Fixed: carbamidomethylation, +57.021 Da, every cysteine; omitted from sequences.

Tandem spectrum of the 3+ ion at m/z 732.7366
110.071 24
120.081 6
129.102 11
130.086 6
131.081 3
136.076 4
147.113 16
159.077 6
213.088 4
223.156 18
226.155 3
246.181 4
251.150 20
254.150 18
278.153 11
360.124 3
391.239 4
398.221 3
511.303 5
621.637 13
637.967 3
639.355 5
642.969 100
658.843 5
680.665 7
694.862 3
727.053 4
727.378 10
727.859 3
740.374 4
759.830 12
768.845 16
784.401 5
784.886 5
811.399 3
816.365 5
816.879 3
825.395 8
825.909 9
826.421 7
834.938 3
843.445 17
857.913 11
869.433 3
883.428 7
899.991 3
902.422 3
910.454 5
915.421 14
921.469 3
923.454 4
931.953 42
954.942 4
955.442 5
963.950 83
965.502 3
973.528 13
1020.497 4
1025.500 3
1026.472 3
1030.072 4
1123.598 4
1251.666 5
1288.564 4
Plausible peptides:
#1 HLFLPLSHQNEYGISTLVK - 90%
Modifications: none
Elemental formula: C102H158N26O28
Theoretical neutral mass: 2195.1739 Da
Precursor mass error: +6.4 ppm
Matched intensity: 29%
Precursor neutral mass: 2195.188 Da
Residues whose order the peaks leave open: P5-S7, N10-E11, G13-L17
Marked peaks: y1 at 147.113, y2 at 246.181, y10 at 1123.598, y11 at 1251.666, y12++ at 694.862, y15++ at 843.445, y16++ at 899.991, y17++ at 973.528, y18++ at 1030.072, b2 at 251.150, b3 at 398.221, b4 at 511.303, b11++ at 658.843, b12++ at 740.374, y1-H2O at 129.102, y1-NH3 at 130.086, y15-NH3++ at 834.938, b16-H2O++ at 910.454, a2 at 223.156, precursor-NH3+++ at 727.053, imm(H) at 110.071, imm(F) at 120.081, imm(Y) at 136.076

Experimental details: The sample was taken from Scophthalmus maximus. Conditions of this sample: material: liver lipid droplets; time: 48 hours post-injection; treatment: PBS injection (control). Cleaved with trypsin. Tandem mass spectra were obtained on Q Exactive HF by means of HCD fragmentation.